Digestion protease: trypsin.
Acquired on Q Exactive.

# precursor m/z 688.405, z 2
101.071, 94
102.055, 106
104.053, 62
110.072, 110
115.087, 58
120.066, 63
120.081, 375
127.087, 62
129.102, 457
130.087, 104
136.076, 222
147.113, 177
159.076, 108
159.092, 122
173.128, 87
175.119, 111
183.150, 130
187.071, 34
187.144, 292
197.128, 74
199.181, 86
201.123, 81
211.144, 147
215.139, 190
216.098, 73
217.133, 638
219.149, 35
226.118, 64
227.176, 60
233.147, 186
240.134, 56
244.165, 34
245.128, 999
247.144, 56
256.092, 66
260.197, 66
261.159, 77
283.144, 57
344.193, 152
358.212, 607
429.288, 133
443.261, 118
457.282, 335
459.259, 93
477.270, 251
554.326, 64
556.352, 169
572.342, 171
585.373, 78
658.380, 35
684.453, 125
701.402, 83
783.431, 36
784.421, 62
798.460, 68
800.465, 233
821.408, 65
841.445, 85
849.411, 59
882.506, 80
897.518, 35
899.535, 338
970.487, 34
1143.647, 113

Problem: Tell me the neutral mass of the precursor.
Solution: 1374.795 Da, which is the difference m/z − 1.00728 multiplied by 2.

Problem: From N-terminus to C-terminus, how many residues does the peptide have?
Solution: It has 12 residues.

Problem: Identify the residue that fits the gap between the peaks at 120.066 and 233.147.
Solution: The two peaks differ by 113.081; this matches leucine or isoleucine (L/I), residue mass 113.084.

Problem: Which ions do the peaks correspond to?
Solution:
358.212,internal PLF
120.081,imm F
899.535,b8
457.282,internal PLFV
477.270,y4
800.465,b7
215.139,y2-H2O
233.147,y2
572.342,b10++
556.352,internal PLFVV
344.193,b3
1143.647,b10
102.055,y1-H2O
459.259,y4-H2O
701.402,b6
882.506,b8-NH3
216.098,b2
554.326,b5
120.066,y1
783.431,b7-NH3

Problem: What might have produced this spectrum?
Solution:
- TNKPLFVVPFLT | 99%

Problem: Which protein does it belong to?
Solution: Peptidase C45 hydrolase domain-containing protein (DPMN_079919, A0A9D3YT03), residues 383 to 394.

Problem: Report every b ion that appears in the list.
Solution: b2, b3, b5, b6, b7, b8 and b10.

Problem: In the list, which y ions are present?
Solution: y1, y2 and y4.

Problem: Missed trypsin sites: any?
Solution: It has none.